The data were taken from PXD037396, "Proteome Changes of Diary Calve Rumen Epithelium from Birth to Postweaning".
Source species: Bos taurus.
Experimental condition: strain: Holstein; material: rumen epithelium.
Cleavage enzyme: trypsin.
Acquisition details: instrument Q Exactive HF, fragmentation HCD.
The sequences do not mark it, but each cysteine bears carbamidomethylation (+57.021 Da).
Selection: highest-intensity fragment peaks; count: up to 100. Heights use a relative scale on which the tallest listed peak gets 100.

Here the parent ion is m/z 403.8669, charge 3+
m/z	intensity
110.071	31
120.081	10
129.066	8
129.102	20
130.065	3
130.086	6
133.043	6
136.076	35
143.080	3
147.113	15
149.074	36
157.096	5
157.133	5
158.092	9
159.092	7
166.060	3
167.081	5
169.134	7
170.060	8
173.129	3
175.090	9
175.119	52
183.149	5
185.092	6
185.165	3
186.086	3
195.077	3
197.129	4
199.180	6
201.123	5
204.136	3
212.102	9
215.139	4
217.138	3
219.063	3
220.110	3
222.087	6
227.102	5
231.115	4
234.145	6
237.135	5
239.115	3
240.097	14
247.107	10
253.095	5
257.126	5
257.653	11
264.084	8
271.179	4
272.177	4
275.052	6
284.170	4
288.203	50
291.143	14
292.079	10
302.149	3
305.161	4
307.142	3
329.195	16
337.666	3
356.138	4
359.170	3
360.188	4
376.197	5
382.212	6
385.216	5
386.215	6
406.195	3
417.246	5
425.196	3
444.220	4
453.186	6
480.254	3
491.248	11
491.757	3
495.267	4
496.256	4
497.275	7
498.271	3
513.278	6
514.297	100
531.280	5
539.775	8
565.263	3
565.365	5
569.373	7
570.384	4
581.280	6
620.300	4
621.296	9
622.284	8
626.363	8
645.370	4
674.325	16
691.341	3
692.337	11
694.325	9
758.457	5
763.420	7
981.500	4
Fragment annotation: 110.071 (imm H); 129.102 (y1-H2O+); 147.113 (y1+); 491.248 (y8++); 539.775 (y9++); 626.363 (y5+); 763.420 (y6+); 130.086 (y1-NH3+); 513.278 (y4+); 382.212 (y6++); 385.216 (y3+); 360.188 (y9+++); 495.267 (y4-H2O+); 496.256 (y4-NH3+); 284.170 (y2+); 981.500 (y8+)
Hits: {"MPSMHIQTHK": 0.90}
Elemental formula: C51H84N16O14S2; Error: -0.5 ppm; Matched intensity: 16%; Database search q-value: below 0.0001; Protein: AHNAK nucleoprotein (AHNAK, A0A3Q1NE82); Protein positions: 1827-1836; Taxon: Bos taurus; Precursor neutral mass: 1208.579 Da; Stretches of unproven order: S3-M4